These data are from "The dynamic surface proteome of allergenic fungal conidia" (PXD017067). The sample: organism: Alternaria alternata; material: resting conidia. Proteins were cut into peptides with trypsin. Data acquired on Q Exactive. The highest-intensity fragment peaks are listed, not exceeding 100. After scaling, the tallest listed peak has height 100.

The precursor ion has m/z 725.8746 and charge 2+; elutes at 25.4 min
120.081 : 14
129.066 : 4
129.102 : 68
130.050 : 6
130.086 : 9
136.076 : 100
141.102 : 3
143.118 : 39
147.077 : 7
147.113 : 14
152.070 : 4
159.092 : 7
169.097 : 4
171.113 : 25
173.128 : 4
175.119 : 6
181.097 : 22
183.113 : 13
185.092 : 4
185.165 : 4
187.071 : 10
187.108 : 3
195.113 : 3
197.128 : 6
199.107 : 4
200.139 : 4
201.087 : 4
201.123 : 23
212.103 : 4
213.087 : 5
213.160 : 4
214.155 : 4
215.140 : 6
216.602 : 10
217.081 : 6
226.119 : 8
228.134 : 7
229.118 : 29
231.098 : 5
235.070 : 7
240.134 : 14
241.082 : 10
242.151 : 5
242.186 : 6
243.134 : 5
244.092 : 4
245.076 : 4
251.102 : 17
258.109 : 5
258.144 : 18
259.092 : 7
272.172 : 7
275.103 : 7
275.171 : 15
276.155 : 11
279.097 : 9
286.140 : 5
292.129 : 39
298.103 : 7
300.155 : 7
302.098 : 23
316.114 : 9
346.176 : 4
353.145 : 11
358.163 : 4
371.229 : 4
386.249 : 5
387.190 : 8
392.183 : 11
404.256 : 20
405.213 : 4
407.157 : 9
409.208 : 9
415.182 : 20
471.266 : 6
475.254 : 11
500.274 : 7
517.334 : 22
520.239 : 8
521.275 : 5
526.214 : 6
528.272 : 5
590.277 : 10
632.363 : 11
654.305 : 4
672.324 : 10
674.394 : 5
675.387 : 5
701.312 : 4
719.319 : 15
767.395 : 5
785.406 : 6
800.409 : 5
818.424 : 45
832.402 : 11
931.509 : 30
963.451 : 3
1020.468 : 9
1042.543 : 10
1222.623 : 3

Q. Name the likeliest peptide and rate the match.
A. LDYQLGEDIKEK
Assignment confidence: confident

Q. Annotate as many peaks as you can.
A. 129.102 [y1-H2O+], 130.086 [y1-NH3+], 136.076 [imm(Y)], 147.113 [y1+], 201.123 [a2+], 229.118 [b2+], 258.144 [y2-H2O+], 276.155 [y2+], 300.155 [int(LGE)], 302.098 [int(GED)], 358.163 [int(EDI)], 371.229 [int(IKE)], 392.183 [b3+], 405.213 [int(YQL)], 407.157 [int(DYQ)], 415.182 [int(LGED)], 517.334 [y4+], 520.239 [b4+], 632.363 [y5+], 800.409 [y7-H2O+], 818.424 [y7+], 931.509 [y8+], 1042.543 [y9-NH3+], 1222.623 [y10+]